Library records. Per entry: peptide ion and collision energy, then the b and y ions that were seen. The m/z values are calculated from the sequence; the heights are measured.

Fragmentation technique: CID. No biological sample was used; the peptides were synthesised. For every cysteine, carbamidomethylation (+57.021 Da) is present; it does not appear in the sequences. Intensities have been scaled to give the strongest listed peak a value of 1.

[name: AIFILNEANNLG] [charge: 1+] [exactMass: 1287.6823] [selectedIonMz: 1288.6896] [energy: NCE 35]
          mz       Height          Ion
      731.33         0.02           y7
      801.45         0.04           b7
      844.42         0.02           y8
      872.49         0.04           b8
      986.53         0.04           b9
     1100.57         0.19          b10
     1104.57         0.03          y10
     1213.66         1.00          b11
//

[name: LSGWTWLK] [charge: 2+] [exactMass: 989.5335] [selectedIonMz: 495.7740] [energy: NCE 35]
          mz       Height          Ion
      147.11         0.02           y1
      201.12         0.23           b2
      260.20         0.03           y2
      395.72         0.02         y6++
      439.23         0.05         y7++
      444.22         0.08           b4
      446.28         0.04           y3
      545.27         0.01           b5
      547.32         0.17           y4
      731.35         0.03           b6
      733.40         0.09           y5
      790.42         1.00           y6
      844.44         0.09           b7
      877.46         0.32           y7
//

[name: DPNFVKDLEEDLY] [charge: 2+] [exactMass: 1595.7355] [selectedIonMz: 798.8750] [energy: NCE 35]
          mz       Height          Ion
      295.17         0.05           y2
      327.13         0.02           b3
      410.19         0.02           y3
      474.20         0.15           b4
      529.76         0.01         b9++
      539.23         0.04           y4
      573.27         0.28           b5
      594.28         0.05        b10++
      651.80         0.83        b11++
      668.28         0.05           y5
      701.36         0.05           b6
      708.34         1.00        b12++
      741.36         0.03        y12++
      781.36         0.05           y6
      816.39         0.03           b7
      896.39         0.01           y7
      929.47         0.16           b8
     1024.48         0.14           y8
     1058.52         0.19           b9
     1123.55         0.13           y9
     1187.56         0.15          b10
     1270.62         0.03          y10
     1302.58         0.32          b11
     1415.67         0.05          b12
//

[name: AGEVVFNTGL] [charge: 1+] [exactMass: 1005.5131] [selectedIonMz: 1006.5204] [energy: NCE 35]
          mz       Height          Ion
      290.17         0.04           y3
      357.18         0.08           b4
      404.21         0.04           y4
      456.25         0.29           b5
      551.28         0.61           y5
      603.31         1.00           b6
      650.35         0.55           y6
      717.36         0.35           b7
      749.42         0.12           y7
      818.40         0.78           b8
      875.43         0.49           b9
      878.46         0.04           y8
//

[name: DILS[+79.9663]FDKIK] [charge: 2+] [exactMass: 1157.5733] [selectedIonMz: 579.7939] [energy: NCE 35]
          mz       Height          Ion
      229.12         0.28           b2
      260.20         0.10           y2
      325.70         0.04         y5++
      342.20         0.04           b3
      388.29         0.20           y3
      409.20         0.05         y6++
      450.20         0.09         b7++
      465.74         0.44         y7++
      503.32         1.00           y4
      509.20         0.17           b4
      522.28         0.89         y8++
      650.39         0.20           y5
      656.27         0.10           b5
      771.30         0.12           b6
      817.39         0.36           y6
      899.39         0.07           b7
      930.47         0.17           y7
     1012.48         0.23           b8
//

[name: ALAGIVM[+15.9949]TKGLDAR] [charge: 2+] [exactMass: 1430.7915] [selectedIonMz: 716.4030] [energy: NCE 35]
          mz       Height          Ion
      246.16         0.83           y2
      313.19         0.13           b4
      361.18         0.07           y3
      426.27         0.10           b5
      474.27         0.03           y4
      503.77         0.07         y9++
      525.34         0.10           b6
      531.29         0.40           y5
      560.31         0.03        y10++
      588.82         0.17        y11++
      624.34         0.47        y12++
      659.38         0.13           y6
      672.37         0.07           b7
      680.88         0.07        y13++
      760.43         0.20           y7
      773.42         0.03           b8
      901.52         0.07           b9
      907.47         0.30           y8
     1006.53         0.47           y9
     1071.62         0.07          b11
     1176.64         0.07          y11
     1186.65         1.00          b12
     1247.68         0.03          y12
//